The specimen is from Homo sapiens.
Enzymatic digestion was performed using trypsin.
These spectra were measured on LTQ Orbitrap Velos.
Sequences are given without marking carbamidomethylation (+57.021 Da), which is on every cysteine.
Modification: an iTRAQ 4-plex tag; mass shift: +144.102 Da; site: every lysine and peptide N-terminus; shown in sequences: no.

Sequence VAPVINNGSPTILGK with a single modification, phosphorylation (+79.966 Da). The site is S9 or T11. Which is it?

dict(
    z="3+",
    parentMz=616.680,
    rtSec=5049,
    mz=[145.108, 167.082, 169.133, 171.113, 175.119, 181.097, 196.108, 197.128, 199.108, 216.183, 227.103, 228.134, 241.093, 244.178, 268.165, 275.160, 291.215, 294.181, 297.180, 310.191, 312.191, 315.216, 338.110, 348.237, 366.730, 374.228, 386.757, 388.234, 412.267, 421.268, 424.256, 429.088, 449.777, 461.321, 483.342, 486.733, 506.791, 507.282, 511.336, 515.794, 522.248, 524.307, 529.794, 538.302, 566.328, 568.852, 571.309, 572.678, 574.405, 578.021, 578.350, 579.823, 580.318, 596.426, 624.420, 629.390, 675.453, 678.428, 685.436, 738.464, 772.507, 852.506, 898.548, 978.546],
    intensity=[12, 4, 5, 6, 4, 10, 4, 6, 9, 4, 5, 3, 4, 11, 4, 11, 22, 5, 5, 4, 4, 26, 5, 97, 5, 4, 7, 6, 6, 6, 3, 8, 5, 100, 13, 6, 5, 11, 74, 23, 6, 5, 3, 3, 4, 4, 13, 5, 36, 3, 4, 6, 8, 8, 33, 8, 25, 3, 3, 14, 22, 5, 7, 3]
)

When tested against y6(2+) at 386.757, y5 at 675.453 and y6 at 772.507, the placement at S9 holds and the placement at T11 does not. The site is S9, and the peptide is written VAPVINNGS[Phospho]PTILGK.

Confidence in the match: 99%
Assigned peaks: 461.321: y3, 348.237: y2, 511.336: b4, 574.405: y4, 624.420: b5, 315.216: b2, 675.453: y5, 291.215: y1, 772.507: y6, 738.464: b6, 483.342: a4, 145.108: intact tag, 244.178: b1, 181.097: internal-PT-H2O, 199.108: internal-PT, 596.426: a5, 898.548: y8-H3PO4, 386.757: y6(2+), 412.267: b3, 421.268: y7-H3PO4(2+), 197.128: internal-PV, 171.113: internal-LG, 449.777: y8-H3PO4(2+), 852.506: b7, 294.181: internal-PTI-H2O, 169.133: internal-PV-CO, 312.191: internal-PTI, 268.165: internal-APV, 216.183: a1, 424.256: internal-PVIN, 228.134: internal-IN, 978.546: b9-H3PO4, 538.302: internal-PVINN